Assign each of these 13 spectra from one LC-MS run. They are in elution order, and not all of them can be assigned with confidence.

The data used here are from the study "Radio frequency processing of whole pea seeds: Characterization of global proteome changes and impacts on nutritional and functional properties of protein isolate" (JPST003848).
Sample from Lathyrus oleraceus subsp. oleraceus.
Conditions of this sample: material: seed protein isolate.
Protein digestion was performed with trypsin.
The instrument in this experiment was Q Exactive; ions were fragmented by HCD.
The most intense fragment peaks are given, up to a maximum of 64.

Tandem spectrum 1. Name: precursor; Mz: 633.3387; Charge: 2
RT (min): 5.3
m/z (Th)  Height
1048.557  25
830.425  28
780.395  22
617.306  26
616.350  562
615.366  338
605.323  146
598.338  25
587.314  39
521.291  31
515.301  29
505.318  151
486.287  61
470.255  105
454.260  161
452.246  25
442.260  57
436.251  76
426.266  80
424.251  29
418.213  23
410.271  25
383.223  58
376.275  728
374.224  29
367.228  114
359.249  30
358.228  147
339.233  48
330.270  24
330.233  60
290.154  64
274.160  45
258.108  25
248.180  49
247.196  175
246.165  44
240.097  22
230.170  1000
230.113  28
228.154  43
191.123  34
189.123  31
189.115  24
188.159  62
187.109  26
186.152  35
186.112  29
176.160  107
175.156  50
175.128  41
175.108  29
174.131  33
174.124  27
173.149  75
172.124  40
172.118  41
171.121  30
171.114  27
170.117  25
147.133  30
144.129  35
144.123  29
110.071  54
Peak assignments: no assignments
Assignment: not identified
Neutral mass: 1264.663 Da

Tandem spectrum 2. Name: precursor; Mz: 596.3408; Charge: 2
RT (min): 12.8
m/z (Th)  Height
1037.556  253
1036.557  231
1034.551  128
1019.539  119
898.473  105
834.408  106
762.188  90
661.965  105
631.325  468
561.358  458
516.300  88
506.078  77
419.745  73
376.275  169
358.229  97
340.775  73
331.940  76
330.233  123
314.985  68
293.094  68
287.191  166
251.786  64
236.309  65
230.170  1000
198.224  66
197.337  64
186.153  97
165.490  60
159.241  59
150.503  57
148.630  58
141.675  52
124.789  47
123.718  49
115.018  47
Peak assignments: 376.275 (y1) | 561.358 (y3) | 287.191 (b1) | 358.229 (b2) | 516.300 (b4) | 631.325 (b5) | 330.233 (a2) | 230.170 (intact tag)
Assignment: (tmt)-GAGTDGQK(tmt) (about even)
Neutral mass: 1190.667 Da

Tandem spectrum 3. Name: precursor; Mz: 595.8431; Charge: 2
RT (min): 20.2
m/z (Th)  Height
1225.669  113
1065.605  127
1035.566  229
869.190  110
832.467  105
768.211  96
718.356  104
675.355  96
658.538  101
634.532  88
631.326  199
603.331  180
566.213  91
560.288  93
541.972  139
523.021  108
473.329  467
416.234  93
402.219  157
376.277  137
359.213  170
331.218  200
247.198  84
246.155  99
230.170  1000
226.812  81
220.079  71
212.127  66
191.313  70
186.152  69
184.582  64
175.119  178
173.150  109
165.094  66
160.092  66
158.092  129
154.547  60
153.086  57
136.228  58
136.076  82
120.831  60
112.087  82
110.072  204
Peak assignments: 376.277 (y1) | 473.329 (y2) | 832.467 (y7) | 359.213 (b1) | 416.234 (b2) | 560.288 (b4) | 631.326 (b5) | 718.356 (b6) | 331.218 (a1) | 603.331 (a5) | 230.170 (intact tag)
Assignment: (tmt)-EGSGASPK(tmt) (highly likely)
Bonds covered: 6 of 7
Protein match: DnaJ protein erdj2a (KIW84_013843, A0A9D5BL94)
Neutral mass: 1189.672 Da

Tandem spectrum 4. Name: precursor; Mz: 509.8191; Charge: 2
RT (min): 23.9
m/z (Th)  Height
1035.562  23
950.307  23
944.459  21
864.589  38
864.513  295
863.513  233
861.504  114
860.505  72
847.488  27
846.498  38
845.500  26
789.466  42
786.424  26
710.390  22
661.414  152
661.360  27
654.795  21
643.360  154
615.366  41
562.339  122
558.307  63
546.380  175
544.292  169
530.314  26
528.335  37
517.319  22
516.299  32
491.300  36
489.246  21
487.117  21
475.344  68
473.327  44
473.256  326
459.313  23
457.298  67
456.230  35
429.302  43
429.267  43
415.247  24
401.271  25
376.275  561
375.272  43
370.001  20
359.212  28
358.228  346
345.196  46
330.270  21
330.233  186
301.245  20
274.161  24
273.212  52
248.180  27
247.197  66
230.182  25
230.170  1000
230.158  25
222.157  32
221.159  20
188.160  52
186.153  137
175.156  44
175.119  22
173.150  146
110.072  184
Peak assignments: no assignments
Assignment: no reliable match
Neutral mass: 1017.624 Da

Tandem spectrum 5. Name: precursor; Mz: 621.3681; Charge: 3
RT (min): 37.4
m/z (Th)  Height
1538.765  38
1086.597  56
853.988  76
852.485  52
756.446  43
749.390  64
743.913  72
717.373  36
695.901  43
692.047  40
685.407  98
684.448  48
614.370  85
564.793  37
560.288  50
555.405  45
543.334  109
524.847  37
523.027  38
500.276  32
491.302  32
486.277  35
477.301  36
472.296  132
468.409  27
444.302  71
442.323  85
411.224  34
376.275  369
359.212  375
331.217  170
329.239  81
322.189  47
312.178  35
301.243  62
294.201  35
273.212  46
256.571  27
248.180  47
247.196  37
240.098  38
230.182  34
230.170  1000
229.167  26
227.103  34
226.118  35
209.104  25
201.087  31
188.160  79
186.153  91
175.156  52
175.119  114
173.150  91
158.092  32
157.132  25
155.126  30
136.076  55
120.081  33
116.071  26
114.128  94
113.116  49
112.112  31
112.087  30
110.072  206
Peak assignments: 376.275 (y1) | 491.302 (y2) | 749.390 (y4) | 695.901 (y9++) | 359.212 (b1) | 472.296 (b2) | 543.334 (b3) | 614.370 (b4) | 685.407 (b5) | 756.446 (b6) | 743.913 (b10++) | 331.217 (a1) | 444.302 (a2) | 230.170 (intact tag)
Assignment: (tmt)-EIAAAAK(tmt)EEDK(tmt) (almost certain)
Bonds covered: 9 of 10
Protein match: peptidylprolyl isomerase (KIW84_021319, A0A9D4YC02)
Neutral mass: 1861.082 Da

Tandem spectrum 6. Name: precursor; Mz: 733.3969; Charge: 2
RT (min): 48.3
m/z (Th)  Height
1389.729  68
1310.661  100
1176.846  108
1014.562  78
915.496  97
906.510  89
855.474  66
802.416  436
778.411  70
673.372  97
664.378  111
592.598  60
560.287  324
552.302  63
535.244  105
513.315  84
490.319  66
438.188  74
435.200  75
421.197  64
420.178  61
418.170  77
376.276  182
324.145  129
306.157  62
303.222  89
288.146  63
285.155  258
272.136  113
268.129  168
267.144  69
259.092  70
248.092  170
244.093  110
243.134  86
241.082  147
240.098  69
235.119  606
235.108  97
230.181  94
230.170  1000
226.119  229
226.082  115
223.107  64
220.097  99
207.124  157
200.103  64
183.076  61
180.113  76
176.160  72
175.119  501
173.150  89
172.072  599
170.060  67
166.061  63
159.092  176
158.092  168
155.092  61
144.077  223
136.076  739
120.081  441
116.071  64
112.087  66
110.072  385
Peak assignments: 175.119 (y1) | 664.378 (y5) | 906.510 (y7) | 560.287 (b3) | 673.372 (b4) | 802.416 (b5) | 915.496 (b6) | 1014.562 (b7) | 158.092 (y1-NH3) | 272.136 (y2-NH3) | 435.200 (y3-NH3) | 303.222 (a1) | 112.087 (Imm-R-NH3) | 136.076 (Imm-Y) | 230.170 (intact tag)
Assignment: (tmt)-TNDLEIVYNR (more likely than not)
Neutral mass: 1464.779 Da

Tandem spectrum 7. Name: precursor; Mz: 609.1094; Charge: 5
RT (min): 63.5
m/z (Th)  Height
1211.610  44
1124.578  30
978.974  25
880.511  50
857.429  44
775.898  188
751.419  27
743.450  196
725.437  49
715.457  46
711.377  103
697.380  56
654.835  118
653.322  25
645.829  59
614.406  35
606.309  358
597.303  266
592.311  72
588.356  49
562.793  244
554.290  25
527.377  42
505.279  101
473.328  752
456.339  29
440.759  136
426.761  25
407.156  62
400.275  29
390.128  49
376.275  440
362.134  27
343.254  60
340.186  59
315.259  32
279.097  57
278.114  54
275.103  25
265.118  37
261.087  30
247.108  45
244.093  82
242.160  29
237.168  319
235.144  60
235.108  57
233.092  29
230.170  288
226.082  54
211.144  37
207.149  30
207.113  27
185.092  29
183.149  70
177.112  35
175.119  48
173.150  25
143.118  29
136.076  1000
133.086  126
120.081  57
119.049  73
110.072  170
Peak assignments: no assignments
Assignment: none found
Neutral mass: 3040.511 Da

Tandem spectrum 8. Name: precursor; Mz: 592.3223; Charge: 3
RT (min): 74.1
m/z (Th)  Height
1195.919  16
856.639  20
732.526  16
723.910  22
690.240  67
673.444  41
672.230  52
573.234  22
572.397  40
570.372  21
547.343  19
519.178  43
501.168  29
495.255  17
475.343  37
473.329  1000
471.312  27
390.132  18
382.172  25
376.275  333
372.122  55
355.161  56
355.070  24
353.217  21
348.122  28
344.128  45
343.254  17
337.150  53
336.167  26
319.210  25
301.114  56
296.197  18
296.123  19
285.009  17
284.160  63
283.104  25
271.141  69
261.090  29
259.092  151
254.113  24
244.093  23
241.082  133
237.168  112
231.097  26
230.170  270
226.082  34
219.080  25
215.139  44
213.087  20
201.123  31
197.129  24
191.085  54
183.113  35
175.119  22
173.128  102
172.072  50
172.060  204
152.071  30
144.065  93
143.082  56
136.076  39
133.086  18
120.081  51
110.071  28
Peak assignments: no assignments
Assignment: unknown
Neutral mass: 1773.945 Da

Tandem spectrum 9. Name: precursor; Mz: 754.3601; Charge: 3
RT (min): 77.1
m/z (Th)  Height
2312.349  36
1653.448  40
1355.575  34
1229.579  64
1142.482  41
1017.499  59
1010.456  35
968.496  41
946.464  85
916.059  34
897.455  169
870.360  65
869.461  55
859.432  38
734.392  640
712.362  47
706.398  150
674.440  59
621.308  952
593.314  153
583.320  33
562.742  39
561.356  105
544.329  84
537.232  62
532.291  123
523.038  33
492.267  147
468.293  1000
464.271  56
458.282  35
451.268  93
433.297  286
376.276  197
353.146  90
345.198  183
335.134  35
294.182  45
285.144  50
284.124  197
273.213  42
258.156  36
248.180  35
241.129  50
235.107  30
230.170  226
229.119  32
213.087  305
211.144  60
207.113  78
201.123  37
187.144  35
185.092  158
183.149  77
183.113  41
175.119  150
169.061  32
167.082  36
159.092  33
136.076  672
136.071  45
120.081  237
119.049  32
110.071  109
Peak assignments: 175.119 (y1) | 532.291 (y4) | 1010.456 (y8) | 345.198 (b1) | 492.267 (b2) | 621.308 (b3) | 734.392 (b4) | 897.455 (b5) | 968.496 (b6) | 258.156 (y2-CH4SO) | 468.293 (y4-CH4SO) | 583.320 (y5-CH4SO) | 712.362 (y6-CH4SO) | 859.432 (y7-CH4SO) | 946.464 (y8-CH4SO) | 1017.499 (y9-CH4SO) | 1229.579 (y11-CH4SO) | 464.271 (a2) | 593.314 (a3) | 706.398 (a4) | 869.461 (a5) | 183.149 (PL-CO internal) | 185.092 (PD-CO internal) | 207.113 (YA-CO internal) | 211.144 (PL internal) | 213.087 (PD internal) | 235.107 (YA internal) | 284.124 (APD internal) | 120.081 (Imm-F) | 136.076 (Imm-Y) | 230.170 (intact tag)
Assignment: (tmt)-DFEIYAPDASFEDPLM(ox)R (highly likely)
Bonds covered: 9 of 16
Protein match: NTF2-like domain-containing protein (KIW84_064664, A0A9D4WEY6)
Neutral mass: 2260.058 Da

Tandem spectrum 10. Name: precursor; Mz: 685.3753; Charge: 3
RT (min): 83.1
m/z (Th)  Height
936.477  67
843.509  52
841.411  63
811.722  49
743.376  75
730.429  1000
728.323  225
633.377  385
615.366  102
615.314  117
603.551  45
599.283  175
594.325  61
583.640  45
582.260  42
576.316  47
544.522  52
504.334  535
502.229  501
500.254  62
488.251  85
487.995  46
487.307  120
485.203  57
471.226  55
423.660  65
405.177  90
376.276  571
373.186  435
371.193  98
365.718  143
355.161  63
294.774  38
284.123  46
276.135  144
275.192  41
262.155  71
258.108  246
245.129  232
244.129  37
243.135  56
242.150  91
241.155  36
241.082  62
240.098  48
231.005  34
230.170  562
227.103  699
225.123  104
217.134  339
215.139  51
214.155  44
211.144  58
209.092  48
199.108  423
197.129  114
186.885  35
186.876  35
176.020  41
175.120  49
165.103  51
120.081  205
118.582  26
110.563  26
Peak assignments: 376.276 (y1) | 504.334 (y2) | 633.377 (y3) | 730.429 (y4) | 365.718 (y4++) | 843.509 (y5) | 243.135 (b2) | 841.411 (b7) | 487.307 (y2-NH3) | 615.366 (y3-H2O) | 225.123 (b2-H2O) | 215.139 (a2) | 355.161 (PEQ internal) | 371.193 (QEI internal) | 373.186 (PFQ internal) | 405.177 (FQE internal) | 471.226 (PEPF internal) | 502.229 (EPFQ internal) | 599.283 (PEPFQ internal) | 615.314 (PFQEI internal) | 728.323 (PEPFQE internal) | 743.376 (PFQEIQ internal) | 120.081 (Imm-F) | 230.170 (intact tag)
Assignment: (ac)-SIPEPFQEIQIPEQK(tmt) (highly likely)
Bonds covered: 7 of 14
Protein match: TauD/TfdA-like domain-containing protein (KIW84_058132, A0A9D4X470)
Neutral mass: 2053.104 Da

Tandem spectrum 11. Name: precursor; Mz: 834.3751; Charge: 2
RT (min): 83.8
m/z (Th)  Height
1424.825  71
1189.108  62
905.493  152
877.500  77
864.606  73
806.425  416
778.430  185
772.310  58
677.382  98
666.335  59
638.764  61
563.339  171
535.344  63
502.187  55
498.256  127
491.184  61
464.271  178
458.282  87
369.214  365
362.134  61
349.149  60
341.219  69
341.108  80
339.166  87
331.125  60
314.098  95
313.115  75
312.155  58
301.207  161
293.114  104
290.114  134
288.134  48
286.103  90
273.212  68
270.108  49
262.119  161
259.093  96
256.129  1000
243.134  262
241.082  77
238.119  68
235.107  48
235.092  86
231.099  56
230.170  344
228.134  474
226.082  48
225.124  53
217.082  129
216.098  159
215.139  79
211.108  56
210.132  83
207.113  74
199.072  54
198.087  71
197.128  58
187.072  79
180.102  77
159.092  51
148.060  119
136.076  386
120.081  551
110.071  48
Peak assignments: no assignments
Assignment: no peptide assigned
Neutral mass: 1666.736 Da

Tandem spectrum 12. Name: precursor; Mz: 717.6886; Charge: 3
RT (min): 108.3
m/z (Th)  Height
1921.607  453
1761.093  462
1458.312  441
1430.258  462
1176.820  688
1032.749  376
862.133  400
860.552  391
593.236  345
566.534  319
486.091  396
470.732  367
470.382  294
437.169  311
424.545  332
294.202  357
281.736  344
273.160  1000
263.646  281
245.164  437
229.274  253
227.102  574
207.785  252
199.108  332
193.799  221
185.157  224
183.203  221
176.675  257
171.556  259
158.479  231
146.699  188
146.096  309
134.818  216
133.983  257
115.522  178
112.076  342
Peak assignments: no assignments
Assignment: no reliable match
Neutral mass: 2150.044 Da

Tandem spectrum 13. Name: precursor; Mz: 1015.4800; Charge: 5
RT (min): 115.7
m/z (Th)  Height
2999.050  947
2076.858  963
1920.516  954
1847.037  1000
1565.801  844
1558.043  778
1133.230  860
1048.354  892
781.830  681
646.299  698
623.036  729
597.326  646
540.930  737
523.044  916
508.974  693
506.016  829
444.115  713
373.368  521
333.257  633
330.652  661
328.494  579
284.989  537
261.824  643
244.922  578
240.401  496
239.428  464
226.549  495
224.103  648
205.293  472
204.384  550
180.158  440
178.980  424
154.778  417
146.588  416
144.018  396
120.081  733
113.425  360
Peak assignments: no assignments
Assignment: not identified
Neutral mass: 5072.364 Da